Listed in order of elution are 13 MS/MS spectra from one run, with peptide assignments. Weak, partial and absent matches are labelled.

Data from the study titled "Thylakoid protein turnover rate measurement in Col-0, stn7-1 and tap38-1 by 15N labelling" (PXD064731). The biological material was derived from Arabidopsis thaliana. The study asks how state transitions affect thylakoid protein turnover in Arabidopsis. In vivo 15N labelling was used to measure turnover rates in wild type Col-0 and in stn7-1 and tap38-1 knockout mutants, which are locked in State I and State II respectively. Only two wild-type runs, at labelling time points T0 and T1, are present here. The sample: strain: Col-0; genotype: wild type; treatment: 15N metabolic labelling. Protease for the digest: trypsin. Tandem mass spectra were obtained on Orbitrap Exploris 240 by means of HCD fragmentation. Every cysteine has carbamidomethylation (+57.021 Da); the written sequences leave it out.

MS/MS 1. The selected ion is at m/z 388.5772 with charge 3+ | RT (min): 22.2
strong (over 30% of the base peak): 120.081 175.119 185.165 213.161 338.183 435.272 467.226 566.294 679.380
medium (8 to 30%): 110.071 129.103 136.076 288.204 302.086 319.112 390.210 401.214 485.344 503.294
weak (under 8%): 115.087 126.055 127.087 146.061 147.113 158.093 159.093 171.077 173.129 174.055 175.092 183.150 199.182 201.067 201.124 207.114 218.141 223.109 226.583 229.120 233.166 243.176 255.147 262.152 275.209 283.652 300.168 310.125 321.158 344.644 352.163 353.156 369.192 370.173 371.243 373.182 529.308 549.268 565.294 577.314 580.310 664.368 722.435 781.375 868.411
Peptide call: HTDLIVPLKK (90%)
PTMs: none
Molecular formula: C54H94N14O14
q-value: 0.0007
Observed mass: 1162.710 Da
Marked peaks:
mz,ion
110.07,imm H
129.10,y_1-H2O
147.11,y_1
243.18,y_4^2
275.21,y_2
467.23,b_4
485.34,y_4
580.31,b_5
679.38,b_6

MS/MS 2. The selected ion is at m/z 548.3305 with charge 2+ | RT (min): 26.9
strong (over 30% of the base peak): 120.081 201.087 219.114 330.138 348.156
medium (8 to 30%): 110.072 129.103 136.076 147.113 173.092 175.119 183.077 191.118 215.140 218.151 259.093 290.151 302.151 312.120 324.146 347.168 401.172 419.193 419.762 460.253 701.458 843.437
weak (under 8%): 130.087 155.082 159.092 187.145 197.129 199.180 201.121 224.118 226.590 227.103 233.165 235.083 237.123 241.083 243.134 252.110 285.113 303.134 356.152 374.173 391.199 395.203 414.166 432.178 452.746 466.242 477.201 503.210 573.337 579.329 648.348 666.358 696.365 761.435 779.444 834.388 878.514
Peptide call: SGLHALSIVAK (90%)
PTMs: none
Molecular formula: C49H86N14O14
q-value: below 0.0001
Observed mass: 1094.646 Da
Marked peaks:
mz,ion
110.07,imm H
129.10,y_1-H2O
130.09,y_1-NH3
147.11,y_1
201.12,y_2-NH3
218.15,y_2
395.20,b_4
419.76,y_8^2
466.24,b_5
579.33,b_6
648.35,b_7-H2O
666.36,b_7
701.46,y_7
761.44,b_8-H2O
779.44,b_8
878.51,b_9

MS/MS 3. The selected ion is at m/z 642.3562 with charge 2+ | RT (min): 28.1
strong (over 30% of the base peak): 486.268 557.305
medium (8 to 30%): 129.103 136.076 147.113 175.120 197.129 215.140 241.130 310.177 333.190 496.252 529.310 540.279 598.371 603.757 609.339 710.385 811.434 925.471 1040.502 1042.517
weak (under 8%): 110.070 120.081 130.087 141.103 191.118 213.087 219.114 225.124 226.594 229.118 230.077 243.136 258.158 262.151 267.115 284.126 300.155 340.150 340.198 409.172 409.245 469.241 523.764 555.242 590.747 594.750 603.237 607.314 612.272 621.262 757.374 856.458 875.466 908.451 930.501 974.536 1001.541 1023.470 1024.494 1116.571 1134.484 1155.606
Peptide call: none found
Observed mass: 1282.698 Da
Several fragments fit a peptide of similar m/z: ELDNTTLYASR (2+), giving y_1 175.12, b_2 243.14, y_2 262.15, y_3 333.19, y_4 496.25, y_5 609.34, y_6 710.39, y_7 811.43, y_8 925.47, y_9 1040.50

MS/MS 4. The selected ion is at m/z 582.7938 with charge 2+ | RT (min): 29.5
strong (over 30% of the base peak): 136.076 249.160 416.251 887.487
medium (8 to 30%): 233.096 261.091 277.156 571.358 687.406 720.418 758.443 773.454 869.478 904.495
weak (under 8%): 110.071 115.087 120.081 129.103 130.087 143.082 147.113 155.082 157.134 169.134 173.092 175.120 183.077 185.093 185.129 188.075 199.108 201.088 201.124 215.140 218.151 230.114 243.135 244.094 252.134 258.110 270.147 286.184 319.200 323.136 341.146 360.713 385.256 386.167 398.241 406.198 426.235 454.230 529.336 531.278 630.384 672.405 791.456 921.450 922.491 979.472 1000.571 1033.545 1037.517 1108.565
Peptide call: MEMTTPVVTR (90%)
PTMs: none
Molecular formula: C48H85N13O16S2
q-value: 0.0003
Observed mass: 1163.573 Da
Marked peaks:
mz,ion
175.12,y_1
233.10,a_2
261.09,b_2
286.18,y_5^2
571.36,y_5
672.41,y_6
773.45,y_7
904.50,y_8
1033.55,y_9
Further peaks fit a co-eluting peptide: YLEAGTLPTAK (2+), giving y_1 147.11, y_2 218.15, b_2 277.16, y_3 319.20, b_3 406.20, y_4 416.25, y_5 529.34, y_6 630.38, y_7 687.41, y_8 758.44, y_9 887.49, y_10 1000.57

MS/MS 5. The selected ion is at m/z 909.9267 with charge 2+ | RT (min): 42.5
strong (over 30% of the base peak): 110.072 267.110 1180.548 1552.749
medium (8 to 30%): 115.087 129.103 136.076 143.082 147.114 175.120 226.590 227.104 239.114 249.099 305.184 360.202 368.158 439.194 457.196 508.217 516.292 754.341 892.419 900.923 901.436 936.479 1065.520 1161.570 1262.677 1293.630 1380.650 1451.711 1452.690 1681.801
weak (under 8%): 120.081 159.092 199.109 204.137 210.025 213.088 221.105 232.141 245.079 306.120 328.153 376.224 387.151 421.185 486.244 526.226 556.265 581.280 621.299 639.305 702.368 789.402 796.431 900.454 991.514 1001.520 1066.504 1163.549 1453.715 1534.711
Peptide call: HETADINTFSWGVADR (90%)
PTMs: none
Molecular formula: C79H115N23O27
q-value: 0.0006
Observed mass: 1817.839 Da
Marked peaks:
mz,ion
110.07,imm H
120.08,imm F
159.09,imm W
175.12,y_1
239.11,a_2
249.10,b_2-H2O
267.11,b_2
368.16,b_3
421.19,b_4-H2O
439.19,b_4
900.92,prec-H2O^2
1380.65,y_12
1451.71,y_13
1534.71,y_14-H2O
1552.75,y_14
1681.80,y_15

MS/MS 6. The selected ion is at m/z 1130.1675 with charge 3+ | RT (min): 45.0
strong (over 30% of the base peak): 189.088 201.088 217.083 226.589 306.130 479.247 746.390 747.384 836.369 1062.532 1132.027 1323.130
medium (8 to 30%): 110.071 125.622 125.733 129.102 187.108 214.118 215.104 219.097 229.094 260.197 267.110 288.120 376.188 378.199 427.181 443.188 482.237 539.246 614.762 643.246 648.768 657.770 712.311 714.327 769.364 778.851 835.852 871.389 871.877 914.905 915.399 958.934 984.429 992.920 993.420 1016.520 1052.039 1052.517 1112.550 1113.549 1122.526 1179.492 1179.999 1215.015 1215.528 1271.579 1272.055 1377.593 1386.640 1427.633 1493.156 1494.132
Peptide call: HESKPSDETSESLQDASSSPEEALNNVDVSEA (90%)
PTMs: none
Molecular formula: C136H214N38O63
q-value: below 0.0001
Observed mass: 3387.481 Da
Marked peaks:
mz,ion
110.07,imm H
201.09,y_2-H2O
219.10,y_2
267.11,b_2
288.12,y_3-H2O
306.13,y_3
427.18,int. PEEA
443.19,int. NNVD
482.24,b_4
648.77,b_12-H2O^2
657.77,b_12^2
714.33,b_13^2
835.85,b_15^2
871.39,b_16^2
914.91,b_17^2
915.40,b_17^2+i
992.92,b_19-H2O^2
993.42,b_9-H2O
1179.49,b_22^2
1180.00,b_22^2+i
1215.02,b_23^2
1271.58,b_24^2
1386.64,y_13
1427.63,b_13

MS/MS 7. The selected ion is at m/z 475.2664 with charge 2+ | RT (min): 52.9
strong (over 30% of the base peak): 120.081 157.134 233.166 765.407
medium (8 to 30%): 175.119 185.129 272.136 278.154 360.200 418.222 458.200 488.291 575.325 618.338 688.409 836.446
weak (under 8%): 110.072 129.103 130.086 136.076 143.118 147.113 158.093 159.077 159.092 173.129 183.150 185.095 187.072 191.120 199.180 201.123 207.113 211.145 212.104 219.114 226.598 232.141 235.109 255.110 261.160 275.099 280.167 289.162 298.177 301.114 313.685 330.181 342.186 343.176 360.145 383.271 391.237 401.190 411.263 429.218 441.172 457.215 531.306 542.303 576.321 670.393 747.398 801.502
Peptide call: IAFSIWGR (99%)
PTMs: none
Molecular formula: C46H68N12O10
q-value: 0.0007
Observed mass: 948.518 Da
Marked peaks:
mz,ion
120.08,imm F
157.13,a_2
158.09,y_1-NH3
159.09,imm W
173.13,int. SI-CO
175.12,y_1
185.13,b_2
191.12,int. AF-CO
201.12,int. SI
207.11,int. FS-CO
219.11,int. AF
232.14,y_2
235.11,int. FS
401.19,y_3-NH3
418.22,y_3
531.31,y_4
618.34,y_5
747.40,y_6-H2O
765.41,y_6
836.45,y_7

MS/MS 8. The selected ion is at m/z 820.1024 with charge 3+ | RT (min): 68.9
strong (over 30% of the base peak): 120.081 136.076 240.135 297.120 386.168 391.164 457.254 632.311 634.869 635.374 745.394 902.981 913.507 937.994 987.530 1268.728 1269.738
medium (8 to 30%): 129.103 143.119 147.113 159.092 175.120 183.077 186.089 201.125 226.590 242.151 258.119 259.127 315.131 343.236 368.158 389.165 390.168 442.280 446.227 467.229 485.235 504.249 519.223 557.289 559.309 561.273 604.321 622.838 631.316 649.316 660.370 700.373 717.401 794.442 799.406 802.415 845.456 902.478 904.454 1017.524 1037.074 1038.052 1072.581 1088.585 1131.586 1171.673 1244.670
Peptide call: EANAVVASEGYILLDVRPAWER (90%)
PTMs: none
Molecular formula: C110H172N30O34
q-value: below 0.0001
Observed mass: 2457.285 Da
Marked peaks:
mz,ion
136.08,imm Y
159.09,imm W
175.12,y_1
183.08,b_2-H2O
297.12,b_3-H2O
315.13,b_3
368.16,b_4-H2O
386.17,b_4
457.25,y_7^2
467.23,b_5-H2O
485.24,b_5
561.27,y_4
794.44,y_13^2
902.48,y_15^2
902.98,y_15^2+i
913.51,y_7
937.99,y_16^2
987.53,y_17^2
1037.07,y_18^2
1072.58,y_19^2

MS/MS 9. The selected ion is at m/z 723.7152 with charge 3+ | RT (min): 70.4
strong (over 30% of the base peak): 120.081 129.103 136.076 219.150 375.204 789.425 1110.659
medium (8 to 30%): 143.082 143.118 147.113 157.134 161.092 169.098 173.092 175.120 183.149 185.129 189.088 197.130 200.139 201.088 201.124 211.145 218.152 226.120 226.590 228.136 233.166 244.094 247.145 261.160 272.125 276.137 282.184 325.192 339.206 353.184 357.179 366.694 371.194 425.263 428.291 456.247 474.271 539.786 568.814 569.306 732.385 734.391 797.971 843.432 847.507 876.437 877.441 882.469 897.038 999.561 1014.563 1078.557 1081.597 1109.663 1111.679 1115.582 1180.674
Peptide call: EAAVISMGTEVSDLDLLHIR (90%)
PTMs: none
Molecular formula: C93H157N25O32S
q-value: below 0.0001
Observed mass: 2168.124 Da
Marked peaks:
mz,ion
173.09,a_2
175.12,y_1
201.09,b_2
272.13,b_3
353.18,b_4-H2O
371.19,b_4
425.26,y_3
734.39,y_13^2
843.43,y_15^2
1081.60,y_9
1180.67,y_10
Further peaks fit a co-eluting peptide: VFQVVGDALKPALDTALPIAK (3+), giving y_1 147.11, y_2 218.15, b_2 247.15, b_3 375.20, y_4 428.29, b_4 474.27, y_11 1109.66

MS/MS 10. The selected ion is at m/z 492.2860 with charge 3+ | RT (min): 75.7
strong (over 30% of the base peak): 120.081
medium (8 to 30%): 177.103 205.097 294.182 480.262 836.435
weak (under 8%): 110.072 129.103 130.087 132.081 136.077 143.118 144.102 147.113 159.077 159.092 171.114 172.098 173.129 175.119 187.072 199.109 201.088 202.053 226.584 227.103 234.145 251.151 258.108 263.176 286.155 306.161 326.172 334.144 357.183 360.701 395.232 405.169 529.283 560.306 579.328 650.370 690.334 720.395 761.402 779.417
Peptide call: LGVAGMLLPEVFTK (90%)
PTMs: none
Molecular formula: C69H115N15O18S
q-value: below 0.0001
Observed mass: 1473.836 Da
Marked peaks:
mz,ion
120.08,imm F
129.10,y_1-H2O
130.09,y_1-NH3
143.12,a_2
147.11,y_1
171.11,b_2
199.11,int. PE-CO
227.10,int. PE
326.17,int. PEV
360.70,y_6^2
395.23,y_3
529.28,b_6
720.40,y_6
Further peaks fit a co-eluting peptide: FGEAVWFK (2+), giving b_2 205.10, y_2 294.18, b_3 334.14, y_3 480.26, y_4 579.33, y_5 650.37, y_6 779.42, y_7 836.44

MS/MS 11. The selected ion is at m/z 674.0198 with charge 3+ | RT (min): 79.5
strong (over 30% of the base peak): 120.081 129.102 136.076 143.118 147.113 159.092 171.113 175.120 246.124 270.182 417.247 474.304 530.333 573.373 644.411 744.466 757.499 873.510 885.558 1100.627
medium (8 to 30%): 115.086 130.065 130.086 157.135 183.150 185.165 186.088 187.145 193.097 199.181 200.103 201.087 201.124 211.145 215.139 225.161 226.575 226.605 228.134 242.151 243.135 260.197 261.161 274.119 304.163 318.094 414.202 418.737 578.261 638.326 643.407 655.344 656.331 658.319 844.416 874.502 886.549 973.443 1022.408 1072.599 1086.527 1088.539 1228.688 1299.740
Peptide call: GSSDDFIDANIQLAVTVVR (90%)
PTMs: none
Molecular formula: C87H142N24O31
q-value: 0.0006
Observed mass: 2019.038 Da
Marked peaks:
mz,ion
120.08,imm F
175.12,y_1
318.09,int. SDD
414.20,int. IDAN
474.30,y_4
573.37,y_5
644.41,y_6
757.50,y_7
885.56,y_8
1022.41,b_10

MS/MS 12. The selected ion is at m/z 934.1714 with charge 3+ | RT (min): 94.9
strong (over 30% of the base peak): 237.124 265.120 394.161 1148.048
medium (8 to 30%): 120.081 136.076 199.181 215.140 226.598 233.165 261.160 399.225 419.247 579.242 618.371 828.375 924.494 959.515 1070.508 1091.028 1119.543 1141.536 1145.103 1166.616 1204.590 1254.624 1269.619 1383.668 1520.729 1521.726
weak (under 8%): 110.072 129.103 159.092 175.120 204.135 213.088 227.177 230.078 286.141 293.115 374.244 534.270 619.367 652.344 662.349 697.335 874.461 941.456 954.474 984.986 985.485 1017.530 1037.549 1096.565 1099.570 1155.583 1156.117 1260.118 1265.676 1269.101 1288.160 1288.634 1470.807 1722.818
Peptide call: IIDGITNGVGITSFFVGEVTKYIGGSR (90%)
PTMs: none
Molecular formula: C127H202N32O39
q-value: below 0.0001
Observed mass: 2799.492 Da
Marked peaks:
mz,ion
120.08,imm F
136.08,imm Y
175.12,y_1
199.18,a_2
227.18,b_2
286.14,int. IDG
399.23,b_4
652.34,y_6
874.46,y_16^2
959.52,y_18^2
1037.55,y_20^2
1145.10,y_22^2
1166.62,y_11
1265.68,y_12
Further peaks fit a co-eluting peptide: TYELGGPDVFTTHELAEIMYDMIR (3+), giving b_2 265.12, b_3 394.16, y_3 419.25, y_4 534.27, y_5 697.34, y_6 828.38, y_7 941.46, y_8 1070.51, y_9 1141.54, y_10 1254.62, y_11 1383.67, y_12 1520.73, y_14 1722.82

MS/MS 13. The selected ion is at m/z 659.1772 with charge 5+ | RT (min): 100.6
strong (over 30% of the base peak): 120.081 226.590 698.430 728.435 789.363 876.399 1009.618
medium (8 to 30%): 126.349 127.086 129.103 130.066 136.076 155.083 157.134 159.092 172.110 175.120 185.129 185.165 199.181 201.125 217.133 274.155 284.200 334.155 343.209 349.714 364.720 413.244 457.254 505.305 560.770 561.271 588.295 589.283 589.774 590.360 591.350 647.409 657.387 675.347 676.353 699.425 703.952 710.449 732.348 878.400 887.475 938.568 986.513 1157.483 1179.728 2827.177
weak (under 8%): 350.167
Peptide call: KGSLGTIAPLAIGLIVGANILAAGPFSGGSMNPAR (90%)
PTMs: none
Molecular formula: C147H247N41O42S
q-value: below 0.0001
Observed mass: 3290.850 Da
Marked peaks:
mz,ion
120.08,imm F
127.09,int. GP-CO
155.08,int. GP
157.13,int. IA-CO
172.11,y_3^2
175.12,y_1
185.13,int. IA
201.13,int. SL
284.20,int. IGL
343.21,y_3
364.72,b_8^2
413.24,b_9^2
457.25,y_4
505.31,b_11^2
560.77,y_11^2
561.27,y_11^2+i
588.30,y_5
589.28,y_12^2
590.36,b_13^2
657.39,b_7
728.44,b_8
732.35,y_7
789.36,y_8
876.40,y_9
938.57,b_10
1009.62,b_11
1179.73,b_13